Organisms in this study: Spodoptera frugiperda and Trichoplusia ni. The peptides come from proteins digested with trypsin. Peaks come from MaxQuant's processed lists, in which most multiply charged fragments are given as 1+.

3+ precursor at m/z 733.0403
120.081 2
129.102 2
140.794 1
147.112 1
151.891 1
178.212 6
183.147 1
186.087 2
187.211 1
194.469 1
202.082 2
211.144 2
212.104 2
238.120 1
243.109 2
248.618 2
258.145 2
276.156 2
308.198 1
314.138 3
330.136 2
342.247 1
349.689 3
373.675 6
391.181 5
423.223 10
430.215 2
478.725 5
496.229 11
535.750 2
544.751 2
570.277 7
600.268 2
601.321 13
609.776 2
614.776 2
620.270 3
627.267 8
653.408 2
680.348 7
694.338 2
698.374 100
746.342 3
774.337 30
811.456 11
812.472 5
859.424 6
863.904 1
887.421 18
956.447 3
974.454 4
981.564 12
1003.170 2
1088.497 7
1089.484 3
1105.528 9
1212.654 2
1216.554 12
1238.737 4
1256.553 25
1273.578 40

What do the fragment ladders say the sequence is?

The neutral mass is 2196.099 Da for the 3+ precursor at m/z 733.0403.

The y ions, taken from the C-terminus, build up from water plus a proton (19.018):
y1 147.112: +128.094 = K
y2 276.156: +129.044 = E
y3 391.181: +115.025 = D
y5 601.321: +210.140 = tentatively L/I + P, order unknown
y6 698.374: +97.053 = P
y7 811.456: +113.082 = L/I
y9 981.564: +170.108 = tentatively A + V, or G + L/I, order unknown
Last y ion to MH+: 1215.54 = a stretch that the mass alone does not identify

Here is the b series, read from the N-terminus and starting from a proton (1.007):
b? 496.229: +495.222 = a stretch that the mass alone does not identify
b? 627.267: +131.038 = M
b? 774.337: +147.070 = F
b? 887.421: +113.084 = L/I
b? 974.454: +87.033 = S
b? 1088.497: +114.043 = N
b? 1216.554: +128.057 = Q
b? 1273.578: +57.024 = G

b 1273.578 plus y 811.456 differs from the neutral mass plus two protons by 113.08 = L/I

Sequence with mass gaps: {495.222}MFLSNQGLLP{210.140}DEK. Mass does not tell L from I, so L stands for either.

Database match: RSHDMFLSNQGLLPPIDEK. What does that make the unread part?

The gap of 495.222 is RSHD, calculated 495.219.
The gap of 210.140 is PI, calculated 210.137.
Peptide mass: 2196.100 Da (calculated).

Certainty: 0.99
Peaks accounted for:
y6	698.374
b11	1273.578
b6	774.337
b11-NH3	1256.553
b7	887.421
y5	601.321
y9	981.564
b10	1216.554
y7	811.456
b4	496.229
internal PPID	423.223
b5	627.267
b9	1088.497
a7	859.424
y3	391.181
b8-H2O++	478.725
b8	974.454
b5++	314.138
a6	746.342
b8-H2O	956.447
y6++	349.689
b10-NH3++	600.268
immonium F	120.081
b4++	248.618
y2	276.156
y1-H2O	129.102
b9++	544.751
y2-H2O	258.145
b9-H2O++	535.750
internal NQ	243.109
internal QG	186.087
internal SN	202.082
internal LP	211.144
internal LPP	308.198
y1	147.112